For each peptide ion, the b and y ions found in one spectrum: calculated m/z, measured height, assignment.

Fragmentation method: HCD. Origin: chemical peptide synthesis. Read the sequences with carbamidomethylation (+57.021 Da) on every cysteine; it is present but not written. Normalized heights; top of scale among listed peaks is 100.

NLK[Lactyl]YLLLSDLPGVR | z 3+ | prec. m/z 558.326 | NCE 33
(428.26 100.00) (y4)
(743.40 67.68) (y7)
(541.35 47.75) (y5)
(704.40 32.74) (b5)
(656.37 29.66) (y6)
(817.48 26.46) (b6)
(856.49 20.83) (y8)
(591.31 18.85) (b4)
(175.12 16.39) (y1)
(214.63 12.21) (y4^2)
(331.21 11.77) (y3)
(271.18 6.63) (y5^2)
(700.40 5.29) (b12^2)
(228.13 4.97) (b2)
(969.57 3.83) (y9)

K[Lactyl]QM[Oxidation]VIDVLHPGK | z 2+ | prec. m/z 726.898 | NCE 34
(803.40 100.00) (b6)
(301.19 95.41) (y3)
(329.18 51.42) (b2)
(147.11 32.47) (y1)
(878.51 29.59) (y8)
(476.22 25.93) (b3)
(765.43 25.17) (y7)
(1124.61 24.06) (y10)
(977.58 18.59) (y9)
(438.25 18.58) (y4)
(204.13 14.56) (y2)
(650.40 13.55) (y6)
(575.29 12.12) (b4)
(688.37 7.58) (b5)
(551.33 6.03) (y5)

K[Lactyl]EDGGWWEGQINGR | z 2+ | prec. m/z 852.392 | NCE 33
(959.47 100.00) (y8)
(773.39 56.45) (y7)
(644.35 53.27) (y6)
(1374.62 48.90) (y12)
(175.12 40.58) (y1)
(346.18 33.98) (y3)
(330.17 33.72) (b2)
(1259.59 28.54) (y11)
(765.34 28.37) (b13^2)
(1202.57 20.13) (y10)
(459.27 18.38) (y4)
(232.14 14.64) (y2)
(445.19 12.19) (b3)
(1503.66 10.08) (y13)

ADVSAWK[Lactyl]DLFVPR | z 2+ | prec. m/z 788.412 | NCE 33
(1132.61 100.00) (y8)
(272.17 90.67) (y2)
(946.54 81.35) (y7)
(746.42 71.34) (y6)
(1290.68 55.96) (y10)
(1203.65 49.32) (y9)
(631.39 43.60) (y5)
(371.24 36.45) (y3)
(518.31 26.15) (y4)
(175.12 21.45) (y1)
(187.07 13.68) (b2)
(286.14 11.65) (b3)
(373.17 9.66) (b4)
(444.21 8.23) (b5)
(566.81 5.63) (y8^2)
(630.29 5.26) (b6)
(1058.52 3.34) (b9)
(830.40 3.22) (b7)
(1389.75 2.54) (y11)
(945.43 2.52) (b8)
(1205.58 1.20) (b10)

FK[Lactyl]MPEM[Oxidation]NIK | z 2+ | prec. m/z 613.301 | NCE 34
(348.19 100.00) (b2)
(747.37 85.99) (y6)
(878.41 65.62) (y7)
(147.11 38.77) (y1)
(521.28 14.93) (y4)
(479.23 6.68) (b3)
(374.24 5.69) (y3)
(260.20 4.84) (y2)